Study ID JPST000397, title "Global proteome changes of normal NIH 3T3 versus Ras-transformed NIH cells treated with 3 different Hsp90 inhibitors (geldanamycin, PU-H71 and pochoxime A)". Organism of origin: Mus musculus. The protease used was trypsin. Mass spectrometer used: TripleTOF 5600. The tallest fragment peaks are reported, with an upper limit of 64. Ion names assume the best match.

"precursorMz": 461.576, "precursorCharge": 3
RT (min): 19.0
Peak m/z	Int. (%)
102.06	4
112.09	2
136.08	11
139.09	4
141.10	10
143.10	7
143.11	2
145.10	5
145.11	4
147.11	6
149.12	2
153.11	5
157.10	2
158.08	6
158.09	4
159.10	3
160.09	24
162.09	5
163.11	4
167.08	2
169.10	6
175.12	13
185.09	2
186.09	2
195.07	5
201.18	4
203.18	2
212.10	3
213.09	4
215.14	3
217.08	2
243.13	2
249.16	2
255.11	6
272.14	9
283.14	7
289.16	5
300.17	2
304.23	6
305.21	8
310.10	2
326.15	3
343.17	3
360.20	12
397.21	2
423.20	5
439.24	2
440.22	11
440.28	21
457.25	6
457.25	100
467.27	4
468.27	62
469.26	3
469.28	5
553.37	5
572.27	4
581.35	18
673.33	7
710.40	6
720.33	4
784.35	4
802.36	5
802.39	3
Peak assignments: y1 +R 175.12 | y2 +N 289.16 | y3 +A 360.20 | y4 +P 457.25 | y5 +D 572.27 | y6 +T 673.33 | y7 +E 802.36 | b1 +(itraq8)-Y 468.27 | b2 +I 581.35 | b3 +E 710.40 | y1-NH3 158.09 | y2-NH3 272.14 | y3-NH3 343.17 | y4-H2O 439.24 | y4-NH3 440.22 | y7-H2O 784.35 | a1 440.28 | a2 553.37 | internal-PA 169.10 | internal-DP-CO 185.09 | internal-AN 186.09 | internal-DP 213.09 | internal-IE-CO 215.14 | internal-TD 217.08 | internal-IE 243.13 | internal-PAN 283.14 | Imm-E 102.06 | Imm-R-NH3 112.09 | Imm-Y 136.08
Proposed sequence: (itraq8)-YIETDPANR
Posterior probability: 0.99
Other contenders: none close
Modifications: an iTRAQ 8-plex tag on the N-terminus; Chemical formula: C53[13C]7H95N16[15N]O20; Calculated mass: 1381.7144 Da; Share of listed intensity explained: 67%; Bonds covered: 8 of 8; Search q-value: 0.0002